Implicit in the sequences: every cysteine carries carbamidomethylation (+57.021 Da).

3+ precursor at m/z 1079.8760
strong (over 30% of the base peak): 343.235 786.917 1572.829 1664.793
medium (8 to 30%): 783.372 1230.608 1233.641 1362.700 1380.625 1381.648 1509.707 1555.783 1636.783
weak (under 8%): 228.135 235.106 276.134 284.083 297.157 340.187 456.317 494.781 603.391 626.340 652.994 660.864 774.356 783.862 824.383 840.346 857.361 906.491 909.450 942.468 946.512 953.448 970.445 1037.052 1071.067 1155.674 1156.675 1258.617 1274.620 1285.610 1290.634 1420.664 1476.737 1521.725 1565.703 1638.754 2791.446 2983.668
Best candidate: SFQSDDSSLRASVQGVPLESSNNDIFLPVK as its M+1 isotope - probable
Modifications: none | Share of listed intensity explained: 68% | Protein: Mis18-binding protein 1 (MIS18BP1, Q6P0N0) | Residues: 172-201 | Residues whose order the peaks leave open: S1-F2, Q3-V13, Q14-G15, P17-L18, S20-I25, P28-K30
Assignments: 228.135 internal VQ, 235.106 b2+, 276.134 internal FQ, 340.187 internal PLE, 343.235 y3+, 456.317 y4+, 603.391 y5+, 774.356 b15-H2O++, 783.372 b15++, 786.917 y14++, 824.383 b16-NH3++, 1233.641 y11+, 1362.700 y12+, 1380.625 b13+, 1555.783 y14-NH3+, 1565.703 b15+, 1572.829 y14+, 1636.783 a16+, 1664.793 b16+

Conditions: The sample originates from Homo sapiens. Protease for the digest: trypsin. Fragmented by HCD.